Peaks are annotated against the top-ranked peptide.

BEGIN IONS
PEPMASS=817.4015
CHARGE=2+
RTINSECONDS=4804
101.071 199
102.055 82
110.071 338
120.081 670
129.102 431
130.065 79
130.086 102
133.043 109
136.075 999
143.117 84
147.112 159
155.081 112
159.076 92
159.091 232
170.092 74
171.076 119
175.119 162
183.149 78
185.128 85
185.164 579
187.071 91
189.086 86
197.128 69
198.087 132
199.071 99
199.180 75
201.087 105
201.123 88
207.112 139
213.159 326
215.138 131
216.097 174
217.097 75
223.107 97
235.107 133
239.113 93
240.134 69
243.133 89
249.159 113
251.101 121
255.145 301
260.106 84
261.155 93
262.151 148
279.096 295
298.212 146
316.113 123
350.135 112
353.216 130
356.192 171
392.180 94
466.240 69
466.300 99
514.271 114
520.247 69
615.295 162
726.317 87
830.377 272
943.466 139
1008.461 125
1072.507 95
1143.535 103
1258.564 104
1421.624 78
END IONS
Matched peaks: 255.145 is y2 +HV; 356.192 is y3 +T; 615.295 is y5 +MQ; 830.377 is y7 +SQ; 943.466 is y8 +L; 1072.507 is y9 +E; 1143.535 is y10 +A; 1258.564 is y11 +D; 1421.624 is y12 +Y; 213.159 is b2 +VL; 466.240 is y4-H2O; 726.317 is y6-NH3; 185.164 is a2; 316.113 is int(DAE); 350.135 is int(YDA); 392.180 is int(LYD); 101.071 is Imm-Q; 102.055 is Imm-E; 110.071 is Imm-H; 136.075 is Imm-Y
Likeliest peptide: VLYDAELSQMQTHV (0.90)
Modified residues: none | Calculated mass: 1632.7818 Da | Error: +4.1 ppm | Cleavages seen: 9 of 13 | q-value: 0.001 | From protein: Keratin, type II cytoskeletal 4 (KRT4, P19013) | Location: 274-287 | Precursor neutral mass: 1632.788 Da | Order taken from the database: V1-L2, S8-Q9, M10-Q11, H13-V14

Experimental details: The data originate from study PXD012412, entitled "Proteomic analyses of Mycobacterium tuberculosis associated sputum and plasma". Species listed for the study: Mycobacterium tuberculosis and Homo sapiens. Digestion: trypsin. Acquisition: HCD on Q Exactive.